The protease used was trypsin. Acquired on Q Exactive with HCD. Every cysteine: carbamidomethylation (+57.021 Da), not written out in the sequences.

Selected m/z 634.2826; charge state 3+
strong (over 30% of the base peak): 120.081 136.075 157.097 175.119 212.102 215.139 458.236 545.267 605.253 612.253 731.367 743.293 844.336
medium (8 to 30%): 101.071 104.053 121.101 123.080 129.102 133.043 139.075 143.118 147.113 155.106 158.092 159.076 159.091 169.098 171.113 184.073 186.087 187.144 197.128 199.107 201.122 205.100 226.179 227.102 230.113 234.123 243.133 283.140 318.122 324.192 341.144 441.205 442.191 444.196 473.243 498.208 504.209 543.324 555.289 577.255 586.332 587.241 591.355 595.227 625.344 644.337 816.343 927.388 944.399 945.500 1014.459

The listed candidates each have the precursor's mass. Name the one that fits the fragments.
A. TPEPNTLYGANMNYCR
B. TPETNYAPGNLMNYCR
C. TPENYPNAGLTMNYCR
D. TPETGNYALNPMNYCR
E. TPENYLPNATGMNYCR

Best fit: C

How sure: near certain
Assigned peaks:
imm(M): 104.053
imm(C(cam)): 133.043
imm(Y): 136.075
y1-NH3: 158.092
a2: 171.113
y1: 175.119
internal NA: 186.087
internal LT-CO: 187.144
internal LT-H2O: 197.128
b2: 199.107
internal PN: 212.102
internal LT: 215.139
internal PE: 227.102
internal PNA: 283.140
y2-NH3: 318.122
internal PEN: 341.144
b4: 442.191
y3: 498.208
internal PENY: 504.209
a5: 577.255
b5-H2O: 587.241
y4-NH3: 595.227
b5: 605.253
y4: 612.253
y5: 743.293
b7: 816.343
y6: 844.336
b9-NH3: 927.388
b9: 944.399
y8: 1014.459